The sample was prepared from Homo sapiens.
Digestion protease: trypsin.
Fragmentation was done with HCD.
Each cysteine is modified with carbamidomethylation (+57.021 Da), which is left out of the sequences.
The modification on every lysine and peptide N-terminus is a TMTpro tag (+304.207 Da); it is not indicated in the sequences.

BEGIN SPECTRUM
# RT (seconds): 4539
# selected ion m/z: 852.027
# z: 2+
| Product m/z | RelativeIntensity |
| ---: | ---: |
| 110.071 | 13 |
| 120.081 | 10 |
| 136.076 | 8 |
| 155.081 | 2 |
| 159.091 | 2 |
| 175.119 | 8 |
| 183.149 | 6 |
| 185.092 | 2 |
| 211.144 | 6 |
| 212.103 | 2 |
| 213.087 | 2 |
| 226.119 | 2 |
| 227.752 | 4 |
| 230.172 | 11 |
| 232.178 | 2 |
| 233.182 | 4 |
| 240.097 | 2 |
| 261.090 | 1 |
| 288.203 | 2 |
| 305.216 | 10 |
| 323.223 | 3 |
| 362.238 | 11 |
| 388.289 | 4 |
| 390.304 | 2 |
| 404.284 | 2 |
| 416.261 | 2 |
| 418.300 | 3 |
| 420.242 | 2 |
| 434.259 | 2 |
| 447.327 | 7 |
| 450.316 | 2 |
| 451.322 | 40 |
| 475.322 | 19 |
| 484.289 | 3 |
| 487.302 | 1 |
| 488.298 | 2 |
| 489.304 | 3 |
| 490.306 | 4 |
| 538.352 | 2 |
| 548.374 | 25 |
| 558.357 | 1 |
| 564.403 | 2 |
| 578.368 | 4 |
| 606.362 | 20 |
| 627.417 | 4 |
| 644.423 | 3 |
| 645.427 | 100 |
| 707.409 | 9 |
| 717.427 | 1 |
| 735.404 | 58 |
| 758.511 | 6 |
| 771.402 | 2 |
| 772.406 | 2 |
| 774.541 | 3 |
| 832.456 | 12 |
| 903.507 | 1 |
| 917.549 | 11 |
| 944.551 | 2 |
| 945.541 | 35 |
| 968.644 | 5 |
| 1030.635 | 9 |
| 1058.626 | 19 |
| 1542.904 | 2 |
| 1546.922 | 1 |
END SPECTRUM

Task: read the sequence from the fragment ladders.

With a charge of 2+, the precursor at m/z 852.027 amounts to 1702.039 Da as a neutral molecule.

Beginning at water plus a proton (19.018), read the y ions from the C-terminus:
y1 451.322: +432.304 = K(+304.21)
y2 548.374: +97.052 = P
y3 645.427: +97.053 = P
y4 758.511: +113.084 = L/I
y6 968.644: +210.133 = a gap, perhaps L/I + P
Taking the last y ion from MH+ leaves 734.40 = unidentified residues

b series | from N-terminus | start H+ (1.007):
b1 362.238: +361.231 = G with the terminal +304.21
b2 475.322: +113.084 = L/I
b3 606.362: +131.040 = M
b4 735.404: +129.042 = E
b5 832.456: +97.052 = P
b6 945.541: +113.085 = L/I
b7 1058.626: +113.085 = L/I
Mass difference, last b ion to MH+ minus H2O: 626.41 = unidentified residues

The sequence assigned to this spectrum is GLMEPLLPPK, and its computed mass is 1702.035 Da. The steps do not tell L from I, so the letters chosen there are not shown by the ladders.

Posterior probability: 99%
Fragment ions: {"internal PL-CO": 183.15, "internal PL": 211.14, "internal ME": 261.09, "tag ion": 305.22, "b1": 362.24, "a2": 447.33, "y1": 451.32, "b2": 475.32, "y2": 548.37, "a3": 578.37, "b3": 606.36, "y3-H2O": 627.42, "y3": 645.43, "a4": 707.41, "b4": 735.40, "y4": 758.51, "b5": 832.46, "a6": 917.55, "b6": 945.54, "y6": 968.64, "a7": 1030.64, "b7": 1058.63}